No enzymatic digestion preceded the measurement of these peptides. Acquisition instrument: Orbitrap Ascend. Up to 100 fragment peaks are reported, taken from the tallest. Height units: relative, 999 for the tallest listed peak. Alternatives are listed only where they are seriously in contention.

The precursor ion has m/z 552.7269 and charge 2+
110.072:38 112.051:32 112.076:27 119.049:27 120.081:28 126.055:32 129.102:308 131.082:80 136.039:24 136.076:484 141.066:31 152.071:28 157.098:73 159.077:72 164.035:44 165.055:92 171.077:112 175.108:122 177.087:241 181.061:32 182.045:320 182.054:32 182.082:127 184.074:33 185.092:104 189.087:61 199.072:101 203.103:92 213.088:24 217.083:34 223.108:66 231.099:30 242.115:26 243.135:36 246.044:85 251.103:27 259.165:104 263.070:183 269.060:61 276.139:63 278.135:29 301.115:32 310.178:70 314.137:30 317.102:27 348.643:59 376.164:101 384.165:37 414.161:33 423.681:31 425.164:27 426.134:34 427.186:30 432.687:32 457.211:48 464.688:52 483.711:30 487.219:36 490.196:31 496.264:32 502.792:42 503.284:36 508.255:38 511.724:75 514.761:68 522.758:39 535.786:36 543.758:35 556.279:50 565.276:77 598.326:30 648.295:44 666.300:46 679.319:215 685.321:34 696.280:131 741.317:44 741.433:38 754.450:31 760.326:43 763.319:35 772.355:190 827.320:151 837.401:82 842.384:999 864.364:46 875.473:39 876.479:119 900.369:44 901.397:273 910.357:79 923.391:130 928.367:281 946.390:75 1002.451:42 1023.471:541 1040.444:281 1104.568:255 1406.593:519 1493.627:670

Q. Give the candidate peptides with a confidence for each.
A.
1. DM(ox)YNRMTSA | 0.99

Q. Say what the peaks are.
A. y2 +SA at 177.087, y3 +T at 278.135, y5 +RM at 565.276, y6 +N at 679.319, y7 +Y at 842.384, b2 +DM(ox) at 263.070, b3 +Y at 426.134, b5 +NR at 696.280, b5^2 at 348.643, b6 +M at 827.320, b6^2 at 414.161, b7 +T at 928.367, b7^2 at 464.688, y2-H2O at 159.077, b2-CH4SO at 199.072, b6-CH4SO at 763.319, b7-CH4SO at 864.364, b7-H2O at 910.357, a7 at 900.369, Imm-Y at 136.076

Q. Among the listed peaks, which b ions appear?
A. b2, b3, b5, b6 and b7.

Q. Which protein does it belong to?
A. Mitochondrial import inner membrane translocase subunit Tim10 (TIMM10, P62072), residues 20 to 28.